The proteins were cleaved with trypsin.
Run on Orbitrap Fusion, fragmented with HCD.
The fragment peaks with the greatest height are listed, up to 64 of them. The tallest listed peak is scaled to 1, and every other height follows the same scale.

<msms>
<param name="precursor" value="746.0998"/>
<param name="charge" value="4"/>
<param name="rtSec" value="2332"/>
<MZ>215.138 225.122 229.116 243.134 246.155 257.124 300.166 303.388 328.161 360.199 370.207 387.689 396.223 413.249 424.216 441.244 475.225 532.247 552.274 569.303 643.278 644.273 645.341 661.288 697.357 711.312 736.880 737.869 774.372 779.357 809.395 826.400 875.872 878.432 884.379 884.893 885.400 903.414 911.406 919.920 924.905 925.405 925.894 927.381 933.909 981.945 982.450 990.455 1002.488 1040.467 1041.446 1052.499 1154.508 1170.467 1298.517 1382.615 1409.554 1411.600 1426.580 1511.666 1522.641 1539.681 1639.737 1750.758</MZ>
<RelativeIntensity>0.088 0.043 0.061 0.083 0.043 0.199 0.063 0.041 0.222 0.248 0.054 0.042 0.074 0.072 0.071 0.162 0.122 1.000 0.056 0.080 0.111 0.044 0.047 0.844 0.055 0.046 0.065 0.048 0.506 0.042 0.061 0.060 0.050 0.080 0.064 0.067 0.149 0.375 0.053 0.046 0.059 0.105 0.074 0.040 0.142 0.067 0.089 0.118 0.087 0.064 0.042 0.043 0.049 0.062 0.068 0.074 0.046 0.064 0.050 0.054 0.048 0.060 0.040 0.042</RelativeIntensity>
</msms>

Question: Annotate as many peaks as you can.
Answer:
y2: 246.155
y3: 360.199
y4: 475.225
y5: 532.247
y6: 661.288
y7: 774.372
y7 2+: 387.689
y8: 903.414
y9: 1002.488
b3: 257.124
b4: 328.161
b5: 441.244
b6: 569.303
b7: 697.357
b8: 826.400
b17 2+: 884.379
b18 2+: 933.909
b19 2+: 990.455
y6-H2O: 643.278
b5-NH3: 424.216
b6-NH3: 552.274
b17-NH3 2+: 875.872
b18-H2O 2+: 924.905
b18-NH3 2+: 925.405
b19-NH3 2+: 981.945
a4: 300.166
a5: 413.249
int EL-CO: 215.138
int EL-H2O: 225.122
int VE: 229.116
int EL: 243.134
int LQQ: 370.207
b19-NH3 2+ iso1: 982.450

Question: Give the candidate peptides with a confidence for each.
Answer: AANALQQENSENESHSGVLVELEGDNAR [0.99]

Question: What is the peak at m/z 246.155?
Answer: The peak at m/z 246.155 is y2: the last 2 residues (AR), charge 1+.

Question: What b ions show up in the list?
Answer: b3, b4, b5, b6, b7, b8, b17, b18 and b19.

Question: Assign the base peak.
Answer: The identity of the m/z 532.247 peak is y5: the last 5 residues (GDNAR), charge 1+.